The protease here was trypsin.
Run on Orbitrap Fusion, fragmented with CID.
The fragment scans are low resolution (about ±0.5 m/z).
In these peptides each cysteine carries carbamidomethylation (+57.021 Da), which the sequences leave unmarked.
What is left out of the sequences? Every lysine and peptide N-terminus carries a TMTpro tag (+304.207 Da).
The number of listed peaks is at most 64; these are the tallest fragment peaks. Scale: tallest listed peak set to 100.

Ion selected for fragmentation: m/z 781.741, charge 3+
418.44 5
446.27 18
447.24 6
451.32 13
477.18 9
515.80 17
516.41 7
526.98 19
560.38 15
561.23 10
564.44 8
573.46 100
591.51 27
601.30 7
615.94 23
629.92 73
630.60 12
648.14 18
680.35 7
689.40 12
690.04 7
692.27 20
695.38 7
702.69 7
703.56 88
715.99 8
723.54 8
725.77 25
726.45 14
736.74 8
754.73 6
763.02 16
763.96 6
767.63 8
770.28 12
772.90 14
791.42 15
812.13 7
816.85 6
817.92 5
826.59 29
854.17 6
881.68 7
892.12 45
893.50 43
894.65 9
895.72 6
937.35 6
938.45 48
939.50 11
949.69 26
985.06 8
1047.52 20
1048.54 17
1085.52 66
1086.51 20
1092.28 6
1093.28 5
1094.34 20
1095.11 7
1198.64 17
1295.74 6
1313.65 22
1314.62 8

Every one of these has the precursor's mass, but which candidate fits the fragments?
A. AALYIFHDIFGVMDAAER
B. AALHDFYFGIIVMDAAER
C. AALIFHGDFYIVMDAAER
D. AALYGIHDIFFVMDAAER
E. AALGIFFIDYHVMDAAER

Choice D, AALYGIHDIFFVMDAAER.

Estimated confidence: near certain
Ion assignments: 573.46 b8++, 703.56 b10++, 629.92 b9++, 1085.52 y9+, 938.45 y8+, 892.12 b13++, 893.50 b6+, 826.59 b12++, 949.69 b14++, 725.77 y12++, 1313.65 y11+, 692.27 y6+, 1086.51 y9+ isotope, 446.27 y4+, 515.80 b7++, 1198.64 y10+, 791.42 y7+, 560.38 b3+, 939.50 y8+ isotope, 894.65 b6+ isotope, 723.54 b4+, 1314.62 y11+ isotope